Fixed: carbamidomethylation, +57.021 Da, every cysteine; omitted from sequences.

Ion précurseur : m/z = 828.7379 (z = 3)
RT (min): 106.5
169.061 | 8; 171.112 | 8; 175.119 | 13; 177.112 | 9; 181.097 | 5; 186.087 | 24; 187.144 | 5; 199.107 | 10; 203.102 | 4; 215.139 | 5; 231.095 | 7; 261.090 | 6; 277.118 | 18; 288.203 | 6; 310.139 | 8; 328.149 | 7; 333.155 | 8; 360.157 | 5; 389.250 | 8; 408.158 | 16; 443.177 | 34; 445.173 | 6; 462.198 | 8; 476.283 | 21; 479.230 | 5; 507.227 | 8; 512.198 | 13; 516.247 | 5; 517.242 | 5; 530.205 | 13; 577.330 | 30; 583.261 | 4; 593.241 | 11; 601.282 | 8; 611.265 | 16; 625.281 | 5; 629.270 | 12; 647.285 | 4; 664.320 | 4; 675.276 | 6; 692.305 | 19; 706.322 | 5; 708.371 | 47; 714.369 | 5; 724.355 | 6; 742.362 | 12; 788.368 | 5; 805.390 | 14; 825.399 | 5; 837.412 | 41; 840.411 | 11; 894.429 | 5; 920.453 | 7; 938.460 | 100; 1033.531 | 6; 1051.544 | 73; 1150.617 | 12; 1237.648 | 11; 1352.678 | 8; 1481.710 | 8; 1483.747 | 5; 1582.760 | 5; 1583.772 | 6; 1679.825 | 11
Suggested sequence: GQFEMVIPTEDSVITEMTSTLR [near certain, 99%]
Elemental formula: C106H174N26O38S2
Theoretical neutral mass: 2483.1924 Da
Bonds covered: 20 of 21
Protein: Dedicator of cytokinesis protein 4 (DOCK4, Q8N1I0)
Position in protein: 73-94
Organism: Homo sapiens
Fragment annotation: 175.119 is y1+; 288.203 is y2+; 389.250 is y3+; 476.283 is y4+; 577.330 is y5+; 708.371 is y6+; 837.412 is y7+; 938.460 is y8+; 1051.544 is y9+; 1150.617 is y10+; 1237.648 is y11+; 1352.678 is y12+; 1481.710 is y13+; 1582.760 is y14+; 1679.825 is y15+; 840.411 is y15++; 186.087 is b2+; 333.155 is b3+; 462.198 is b4+; 593.241 is b5+; 692.305 is b6+; 805.390 is b7+; 920.453 is y8-H2O+; 1033.531 is y9-H2O+; 169.061 is b2-NH3+; 445.173 is b4-NH3+; 675.276 is b6-NH3+; 788.368 is b7-NH3+; 171.112 is PT-CO internal; 181.097 is PT-H2O internal; 187.144 is IT-CO internal; 199.107 is PT internal; 203.102 is TE-CO internal; 215.139 is IT internal; 231.095 is TE internal; 261.090 is EM internal; 277.118 is FE internal; 310.139 is PTE-H2O internal; 328.149 is PTE internal; 360.157 is EMV internal; 408.158 is FEM internal; 443.177 is PTED internal; 507.227 is FEMV internal; 530.205 is PTEDS internal; 1583.772 is y14+ isotope

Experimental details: The sample derives from Homo sapiens. Conditions of this sample: material: cells; genotype: wild type EGFR; extract: EGFR immunoprecipitate; method: AP-MS, Q Exactive. Protein cleavage by trypsin. Fragmentation method: HCD.